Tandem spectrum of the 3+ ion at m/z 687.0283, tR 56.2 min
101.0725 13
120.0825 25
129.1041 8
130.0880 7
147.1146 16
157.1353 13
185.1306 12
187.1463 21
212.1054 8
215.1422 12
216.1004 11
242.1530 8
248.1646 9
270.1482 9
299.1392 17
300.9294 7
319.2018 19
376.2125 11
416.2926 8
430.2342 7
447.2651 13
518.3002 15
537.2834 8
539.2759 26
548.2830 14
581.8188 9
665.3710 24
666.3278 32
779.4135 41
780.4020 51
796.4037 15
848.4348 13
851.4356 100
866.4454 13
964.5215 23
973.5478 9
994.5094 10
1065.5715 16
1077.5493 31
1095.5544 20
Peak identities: y(1) = 147.1146; y(2) = 248.1646; y(3) = 319.2018; y(4) = 447.2651; y(5) = 518.3002; y(6) = 665.3710; y(7) = 780.4020; y(8) = 851.4356; y(9) = 964.5215; y(10) = 1065.5715; b(2) = 185.1306; b(5) = 537.2834; b(6) = 666.3278; b(7) = 779.4135; b(8) = 866.4454; b(9) = 994.5094; b(10) = 1095.5544; b(10) 2+ = 548.2830; y(1)-H2O = 129.1041; y(1)-NH3 = 130.0880; y(4)-NH3 = 430.2342; b(8)-H2O = 848.4348; b(10)-H2O = 1077.5493; b(10)-H2O 2+ = 539.2759; a(2) = 157.1353; LT-CO internal = 187.1463; LT internal = 215.1422; SQ internal = 216.1004; imm Q = 101.0725; imm F = 120.0825
Peptide: ALTHNEISQTIADFAQATK (firm, 99%)
PTMs: none | Chemical formula: C89H143N25O31 | Explained intensity: 86% | Bonds covered: 15 of 18 | Neutral mass: 2058.063 Da

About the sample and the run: Conditions of this sample: material: bacterial cells; medium: meat simulation medium; time: exponential growth phase. Protein digestion was performed with trypsin. Data were collected with HCD fragmentation on Q Exactive HF-X.